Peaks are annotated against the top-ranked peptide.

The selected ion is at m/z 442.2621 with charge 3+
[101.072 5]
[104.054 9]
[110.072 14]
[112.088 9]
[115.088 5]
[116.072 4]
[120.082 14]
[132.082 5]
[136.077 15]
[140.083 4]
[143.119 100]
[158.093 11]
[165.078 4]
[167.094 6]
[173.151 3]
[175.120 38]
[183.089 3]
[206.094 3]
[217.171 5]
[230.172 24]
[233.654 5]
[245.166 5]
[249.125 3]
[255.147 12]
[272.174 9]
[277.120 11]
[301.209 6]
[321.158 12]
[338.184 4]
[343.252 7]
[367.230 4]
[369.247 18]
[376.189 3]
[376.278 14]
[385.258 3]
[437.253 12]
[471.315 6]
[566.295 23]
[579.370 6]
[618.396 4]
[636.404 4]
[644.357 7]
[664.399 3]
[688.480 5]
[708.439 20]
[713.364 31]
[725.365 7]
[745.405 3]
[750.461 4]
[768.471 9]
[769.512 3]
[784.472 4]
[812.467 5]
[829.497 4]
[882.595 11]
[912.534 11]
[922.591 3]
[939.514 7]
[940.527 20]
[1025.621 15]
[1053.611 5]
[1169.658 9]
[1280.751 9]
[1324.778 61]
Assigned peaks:
  1324.778 prec
  175.120 y1
  230.172 tag ion
  940.527 b6
  1025.621 a7
  255.147 y2-NH3
  912.534 a6
  158.093 y1-NH3
  104.054 imm M
  112.088 imm R-NH3
  272.174 y2
  644.357 y5
  939.514 y8
  101.072 imm Q
  1053.611 b7
  812.467 b5
  233.654 b2-NH3++
  784.472 a5
  745.405 y6
  385.258 y3
  664.399 b4-NH3
Ranked matches:
  (tmt)-RPPTMQLPR (99%)
Modified residues: a TMT 6/10/11-plex tag on the N-terminus | Formula: C55[13C]4H102N17[15N]O14S | Theoretical neutral mass: 1323.7648 Da | Organism: Cupriavidus necator | Neutral mass: 1323.764 Da | Stretches of unproven order: none

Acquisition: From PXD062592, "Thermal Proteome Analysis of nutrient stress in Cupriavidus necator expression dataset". The sample comes from Cupriavidus necator H16. Proteolytic enzyme: trypsin. Acquisition was done on Q Exactive. Note that fragments of known charge are reported as if singly charged.